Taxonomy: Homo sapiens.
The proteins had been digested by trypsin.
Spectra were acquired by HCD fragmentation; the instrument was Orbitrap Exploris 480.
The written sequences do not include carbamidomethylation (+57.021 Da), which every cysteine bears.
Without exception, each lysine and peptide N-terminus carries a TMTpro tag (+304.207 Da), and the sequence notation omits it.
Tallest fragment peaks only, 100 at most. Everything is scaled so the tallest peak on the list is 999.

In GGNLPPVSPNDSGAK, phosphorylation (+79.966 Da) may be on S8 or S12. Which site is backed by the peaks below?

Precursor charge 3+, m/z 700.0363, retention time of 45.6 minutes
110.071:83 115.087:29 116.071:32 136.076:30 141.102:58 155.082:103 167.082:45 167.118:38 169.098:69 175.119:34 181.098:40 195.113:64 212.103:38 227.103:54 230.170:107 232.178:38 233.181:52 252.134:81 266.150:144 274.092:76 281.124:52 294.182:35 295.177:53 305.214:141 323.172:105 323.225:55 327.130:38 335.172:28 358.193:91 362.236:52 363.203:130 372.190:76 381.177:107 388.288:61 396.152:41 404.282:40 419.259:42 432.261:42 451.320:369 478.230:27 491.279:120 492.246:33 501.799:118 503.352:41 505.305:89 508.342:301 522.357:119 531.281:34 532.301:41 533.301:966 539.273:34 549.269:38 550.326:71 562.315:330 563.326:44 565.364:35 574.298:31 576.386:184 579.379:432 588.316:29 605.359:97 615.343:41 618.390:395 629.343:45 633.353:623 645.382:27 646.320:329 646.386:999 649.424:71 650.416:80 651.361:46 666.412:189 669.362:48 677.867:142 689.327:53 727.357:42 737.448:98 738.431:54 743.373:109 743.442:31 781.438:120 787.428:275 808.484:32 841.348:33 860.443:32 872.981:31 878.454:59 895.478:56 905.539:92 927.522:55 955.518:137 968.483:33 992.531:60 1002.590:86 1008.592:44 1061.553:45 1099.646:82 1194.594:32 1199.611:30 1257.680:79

It is S8, and not S12, that fits y4 at 666.412, y5 at 781.438 and y7 at 992.531. S8 carries the modification: GGNLPPVS[Phospho]PNDSGAK.

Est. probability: 0.99
Assigned peaks:
mz,ion
646.386,b4
533.301,b3
579.379,y3
618.390,a4
451.320,y1
666.412,y4
677.867,y11-H3PO4^2+
305.214,whole tag
781.438,y5
522.357,y2
505.305,a3
1257.680,y10-H3PO4
992.531,y7
878.454,y6-NH3
895.478,y6
362.236,b1
629.343,y10-H3PO4^2+
1061.553,y8-H3PO4
419.259,b2
327.130,internal-PND
294.182,internal-PPV
531.281,y8-H3PO4^2+
743.442,b5